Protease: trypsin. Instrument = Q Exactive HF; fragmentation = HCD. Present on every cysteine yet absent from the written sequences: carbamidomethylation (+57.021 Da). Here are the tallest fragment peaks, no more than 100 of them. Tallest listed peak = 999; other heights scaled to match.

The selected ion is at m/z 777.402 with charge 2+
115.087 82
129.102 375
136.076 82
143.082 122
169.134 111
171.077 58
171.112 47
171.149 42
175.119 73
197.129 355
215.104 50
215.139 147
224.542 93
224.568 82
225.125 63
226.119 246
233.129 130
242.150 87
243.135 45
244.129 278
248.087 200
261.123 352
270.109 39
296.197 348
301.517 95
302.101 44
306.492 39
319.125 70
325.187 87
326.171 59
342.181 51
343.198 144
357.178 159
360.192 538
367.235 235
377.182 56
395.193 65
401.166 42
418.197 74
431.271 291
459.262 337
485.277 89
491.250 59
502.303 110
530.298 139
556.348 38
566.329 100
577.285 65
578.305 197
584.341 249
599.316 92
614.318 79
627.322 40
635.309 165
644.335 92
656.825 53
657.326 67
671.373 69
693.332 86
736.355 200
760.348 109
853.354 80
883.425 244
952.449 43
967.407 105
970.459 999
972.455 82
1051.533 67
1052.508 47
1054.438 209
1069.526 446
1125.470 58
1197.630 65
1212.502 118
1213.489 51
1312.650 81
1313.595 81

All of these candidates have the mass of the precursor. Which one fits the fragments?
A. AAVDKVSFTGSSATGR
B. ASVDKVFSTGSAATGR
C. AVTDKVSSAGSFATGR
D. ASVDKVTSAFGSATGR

A, peptide AAVDKVSFTGSSATGR.

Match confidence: confident, 99%
Peaks accounted for: y10 at 970.459, y11 at 1069.526, b6 at 584.341, y9 at 883.425, y8 at 736.355, y7 at 635.309, b4 at 357.178, internal-VDK at 343.198, b2 at 143.082, b6-H2O at 566.329, y12^2+ at 599.316, b5 at 485.277, b3 at 242.150, a2 at 115.087, y13 at 1312.650, y1 at 175.119, b7 at 671.373, y13^2+ isotope at 657.326, y11-H2O at 1051.533, y12 at 1197.630, y5 at 491.250, y13^2+ at 656.825, y11-NH3 at 1052.508, y10-H2O at 952.449, a6 at 556.348
Likely also present: ELTSASNCDGFQAR (2+), giving b2 at 243.135, y5 at 578.305, y6 at 693.332, y8 at 967.407, y9 at 1054.438, y10 at 1125.470, y11 at 1212.502